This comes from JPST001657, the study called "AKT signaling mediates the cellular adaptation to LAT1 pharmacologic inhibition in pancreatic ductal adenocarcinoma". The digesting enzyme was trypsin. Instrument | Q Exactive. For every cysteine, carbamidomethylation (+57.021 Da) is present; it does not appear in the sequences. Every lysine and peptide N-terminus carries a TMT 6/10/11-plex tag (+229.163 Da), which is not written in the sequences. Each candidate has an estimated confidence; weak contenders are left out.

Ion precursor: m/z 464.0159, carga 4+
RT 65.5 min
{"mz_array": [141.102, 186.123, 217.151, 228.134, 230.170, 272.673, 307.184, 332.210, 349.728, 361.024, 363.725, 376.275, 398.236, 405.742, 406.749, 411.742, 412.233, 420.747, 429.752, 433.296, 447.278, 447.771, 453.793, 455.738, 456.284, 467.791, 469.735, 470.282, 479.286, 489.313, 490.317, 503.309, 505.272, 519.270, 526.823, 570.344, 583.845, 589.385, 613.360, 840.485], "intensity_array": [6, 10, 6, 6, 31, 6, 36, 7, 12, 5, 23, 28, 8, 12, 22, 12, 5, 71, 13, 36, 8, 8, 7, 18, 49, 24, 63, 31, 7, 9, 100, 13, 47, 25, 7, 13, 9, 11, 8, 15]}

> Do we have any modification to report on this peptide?
Yes, the following: phosphorylation on S4.

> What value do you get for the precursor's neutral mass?
The calculation (m/z − 1.00728) × 4 returns 1852.034 Da.

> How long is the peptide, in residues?
Length: 13 residues.

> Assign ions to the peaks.
  376.28 y1 +K
  433.30 y2 +G
  217.15 y2++
  490.32 y3 +G
  589.39 y4 +V
  272.67 b3++ +RAS
  469.74 b6++ +S(+79.97)LN
  519.27 b7++ +V
  613.36 b4-H3PO4
  307.18 b4-H3PO4++
  363.73 b5-H3PO4++
  840.49 b6-H3PO4
  420.75 b6-H3PO4++
  470.28 b7-H3PO4++
  526.82 b8-H3PO4++
  583.85 b9-H3PO4++
  228.13 int LN
  230.17 intact tag

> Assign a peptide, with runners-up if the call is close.
RASS(+79.97)LNVLNVGGK
ID confidence: probable
Other contenders: RAS(+79.97)SLNVLNVGGK (outside chance)